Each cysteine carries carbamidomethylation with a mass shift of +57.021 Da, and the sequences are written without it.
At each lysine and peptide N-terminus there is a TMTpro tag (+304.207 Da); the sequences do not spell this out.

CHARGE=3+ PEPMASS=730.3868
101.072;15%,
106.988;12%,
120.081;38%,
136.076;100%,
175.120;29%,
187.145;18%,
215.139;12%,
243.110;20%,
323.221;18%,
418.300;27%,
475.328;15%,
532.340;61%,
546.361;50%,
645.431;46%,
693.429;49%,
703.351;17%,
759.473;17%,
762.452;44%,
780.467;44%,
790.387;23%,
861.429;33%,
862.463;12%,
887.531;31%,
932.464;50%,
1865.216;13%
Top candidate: IGAFSYGSGLAASFFSFR
P(correct): 99%
Alternative assignments: -
Modified residues: only the fixed ones
Elemental formula: C98[13C]7H150N22[15N]2O27
Calculated mass: 2188.1278 Da
Bonds covered: 10 of 17
Taxon: Mus musculus
Order taken from the database: Y6-L10, F14-F17
Annotated peaks: {"F immonium": 120.081, "Y immonium": 136.076, "y1": 175.120, "b1": 418.300, "b2": 475.328, "b3": 546.361, "b4": 693.429, "y5": 703.351, "b5-H2O": 762.452, "b5": 780.467, "y6": 790.387, "y7": 861.429, "y8": 932.464}

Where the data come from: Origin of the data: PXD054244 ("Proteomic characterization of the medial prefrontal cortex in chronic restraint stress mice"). Sample origin: Mus musculus. Sample details: material: medial prefrontal cortex. The proteins underwent trypsin digestion. Data acquired on Orbitrap Fusion Lumos.